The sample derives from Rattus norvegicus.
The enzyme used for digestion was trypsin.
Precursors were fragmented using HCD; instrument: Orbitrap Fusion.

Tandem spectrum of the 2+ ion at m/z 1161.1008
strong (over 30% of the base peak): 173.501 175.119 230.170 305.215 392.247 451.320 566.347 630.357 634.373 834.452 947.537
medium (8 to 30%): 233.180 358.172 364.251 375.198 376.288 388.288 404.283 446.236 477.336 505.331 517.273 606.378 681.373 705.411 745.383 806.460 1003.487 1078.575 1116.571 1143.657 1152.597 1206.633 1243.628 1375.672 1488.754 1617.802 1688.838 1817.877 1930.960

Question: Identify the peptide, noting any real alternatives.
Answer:
1. (tmtpro)-SLEAELMQLQEDLAAAER: 99%

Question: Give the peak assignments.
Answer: 175.12 y1; 375.20 y3; 446.24 y4; 517.27 y5; 630.36 y6; 745.38 y7; 1243.63 y11; 392.25 b1; 505.33 b2; 634.37 b3; 705.41 b4; 834.45 b5; 947.54 b6; 1078.58 b7; 1206.63 b8; 358.17 y3-NH3; 364.25 a1; 477.34 a2; 606.38 a3; 806.46 a5; 1152.60 precursor-NH3++; 305.22 intact tag

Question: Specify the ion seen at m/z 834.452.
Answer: m/z 834.452 represents b5, namely the first 5 residues (SLEAE), charge 1+.

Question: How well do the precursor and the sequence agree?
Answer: The deviation from the calculated m/z of 1161.1025 is -1.5 ppm.

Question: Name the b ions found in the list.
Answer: b1, b2, b3, b4, b5, b6, b7 and b8.

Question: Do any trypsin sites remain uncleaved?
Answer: No site was missed.